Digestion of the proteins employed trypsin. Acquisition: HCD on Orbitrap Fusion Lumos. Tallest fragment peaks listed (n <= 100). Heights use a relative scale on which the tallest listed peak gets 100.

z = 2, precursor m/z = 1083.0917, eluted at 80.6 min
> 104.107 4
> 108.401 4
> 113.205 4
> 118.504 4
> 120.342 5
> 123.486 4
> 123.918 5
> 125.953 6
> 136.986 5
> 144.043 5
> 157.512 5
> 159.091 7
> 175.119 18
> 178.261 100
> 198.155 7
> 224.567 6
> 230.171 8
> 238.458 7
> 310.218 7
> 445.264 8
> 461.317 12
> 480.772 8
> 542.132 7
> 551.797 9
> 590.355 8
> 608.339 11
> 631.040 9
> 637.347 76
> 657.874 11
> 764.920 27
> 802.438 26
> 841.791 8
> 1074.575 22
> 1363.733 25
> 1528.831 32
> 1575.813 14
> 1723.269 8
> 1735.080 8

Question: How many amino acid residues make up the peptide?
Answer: The peptide is 15 residues long.

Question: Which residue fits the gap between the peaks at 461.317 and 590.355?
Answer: Between the peaks lies a gap of 129.038, matching glutamate (E), for which the residue mass is 129.043.

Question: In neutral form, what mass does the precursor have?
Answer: Subtract 1.00728 from the m/z and multiply the result by 2: 2164.169 Da.

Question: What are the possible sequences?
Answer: {"[+304.2071]-REPDSNVIVVDWLYR": "high"}

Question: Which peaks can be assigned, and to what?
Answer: y1 175.119 | y4 637.347 | y11 1363.733 | y13 1575.813 | b1 461.317 | b2 590.355 | b4 802.438 | b7^2+ 551.797 | b8^2+ 608.339 | b9^2+ 657.874 | b11 1528.831 | b11^2+ 764.920 | p-NH3^2+ 1074.575 | imm W 159.091